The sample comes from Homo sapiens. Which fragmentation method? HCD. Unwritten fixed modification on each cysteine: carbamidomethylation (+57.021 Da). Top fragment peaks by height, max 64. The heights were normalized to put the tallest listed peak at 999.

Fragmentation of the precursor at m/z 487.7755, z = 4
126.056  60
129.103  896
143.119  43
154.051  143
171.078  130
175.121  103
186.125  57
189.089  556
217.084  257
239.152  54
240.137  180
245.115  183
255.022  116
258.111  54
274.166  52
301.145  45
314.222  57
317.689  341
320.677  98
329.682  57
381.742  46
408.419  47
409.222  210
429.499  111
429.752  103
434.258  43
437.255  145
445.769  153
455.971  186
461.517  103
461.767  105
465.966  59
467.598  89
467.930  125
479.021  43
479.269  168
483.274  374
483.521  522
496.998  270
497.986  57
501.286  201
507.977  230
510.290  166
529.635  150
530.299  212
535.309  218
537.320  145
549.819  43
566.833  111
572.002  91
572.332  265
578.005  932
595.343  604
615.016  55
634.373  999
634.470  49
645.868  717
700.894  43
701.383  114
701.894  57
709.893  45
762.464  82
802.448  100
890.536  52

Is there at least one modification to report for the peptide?
None.

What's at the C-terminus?
R = arginine.

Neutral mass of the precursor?
1947.073 Da, obtained as 4 × (m/z − 1.00728).

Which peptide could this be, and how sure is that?
1. SEKGKQTGLEQKPKFSR: secure

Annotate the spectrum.
- 634.373: y5
- 578.005: y15+++
- 645.868: y11++
- 595.343: y10++
- 189.089: a2
- 483.521: precursor-NH3++++
- 483.274: precursor-H2O++++
- 317.689: y5++
- 217.084: b2
- 535.309: y14+++
- 530.299: b5
- 409.222: y3
- 501.286: y8-H2O++
- 510.290: y8++
- 445.769: y7++
- 437.255: y7-NH3++
- 537.320: y4
- 701.383: y12-NH3++
- 566.833: y9++
- 175.121: y1
- 802.448: y14++
- 320.677: b6-H2O++
- 762.464: y6
- 186.125: internal KG
- 314.222: internal KGK
- 329.682: b6++
- 258.111: internal EQ
- 890.536: y7
- 381.742: y6++
- 709.893: y12++
- 700.894: y12-H2O++

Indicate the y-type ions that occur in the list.
y1, y3, y4, y5, y6, y7, y8, y9, y10, y11, y12, y14 and y15.

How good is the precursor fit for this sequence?
The expected m/z is 487.7707, making the error +9.8 ppm.

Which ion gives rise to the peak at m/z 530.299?
The signal at m/z 530.299 corresponds to b5, namely the first 5 residues (SEKGK), charge 1+.